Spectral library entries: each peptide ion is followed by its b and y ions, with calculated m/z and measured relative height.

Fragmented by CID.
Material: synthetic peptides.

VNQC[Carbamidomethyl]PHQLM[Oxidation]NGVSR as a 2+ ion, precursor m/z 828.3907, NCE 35
262.151	4	y2
342.177	12	b3
418.241	4	y4
502.208	15	b4
529.264	15	y9(2+)
532.284	15	y5
577.790	31	y10(2+)
619.774	8	b10(2+)
648.285	31	b11(2+)
657.806	23	y11(2+)
679.319	19	y6
721.835	19	y12(2+)
736.320	23	b6
778.856	31	y13(2+)
792.403	38	y7
864.378	23	b7
920.462	27	y8
977.462	15	b8
1057.521	8	y9
1124.498	8	b9
1154.573	100	y10
1238.541	15	b10
1314.604	8	y11
1394.630	8	b12
1481.662	4	b13

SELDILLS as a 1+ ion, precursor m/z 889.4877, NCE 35
330.166	2	b3
445.193	5	b4
558.277	14	b5
560.329	1	y5
671.361	61	b6
784.445	100	b7

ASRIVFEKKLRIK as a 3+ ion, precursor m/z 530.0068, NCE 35
315.178	5	b3
329.242	22	y5(2+)
393.290	52	y6(2+)
402.224	8	b7(2+)
416.298	18	y3
428.262	8	b4
457.811	5	y7(2+)
466.272	5	b8(2+)
580.879	2	y9(2+)
586.861	8	b10(2+)
637.421	8	y10(2+)
657.477	77	y5
664.912	18	b11(2+)
674.398	25	b6
721.454	20	b12(2+)
785.572	12	y6
803.441	100	b7
914.615	5	y7
931.536	35	b8

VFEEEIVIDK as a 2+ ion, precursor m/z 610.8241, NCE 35
247.144	23	b2
262.140	8	y2
375.224	18	y3
376.187	8	b3
474.292	21	y4
487.756	3	y8(2+)
505.229	6	b4
561.290	14	y9(2+)
587.376	11	y5
634.272	5	b5
716.419	13	y6
747.356	13	b6
845.461	30	y7
846.424	25	b7
959.508	11	b8
974.504	100	y8
1074.535	3	b9
1121.573	7	y9

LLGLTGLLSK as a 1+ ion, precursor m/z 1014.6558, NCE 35
347.229	10	y3
397.281	21	b4
460.313	13	y4
498.329	14	b5
517.334	45	y5
555.350	55	b6
618.382	58	y6
668.434	80	b7
731.466	15	y7
781.518	37	b8
788.488	100	y8
868.550	18	b9
901.572	13	y9

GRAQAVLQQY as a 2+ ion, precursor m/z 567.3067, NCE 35
182.081	4	y1
214.130	2	b2
242.635	4	b5(2+)
285.167	1	b3
292.169	20	b6(2+)
310.140	26	y2
348.711	4	b7(2+)
413.226	26	b4
438.198	18	y3
476.770	100	b9(2+)
484.263	13	b5
551.282	42	y4
583.331	82	b6
650.351	7	y5
696.415	63	b7
721.388	5	y6
824.474	54	b8
920.484	3	y8
952.532	7	b9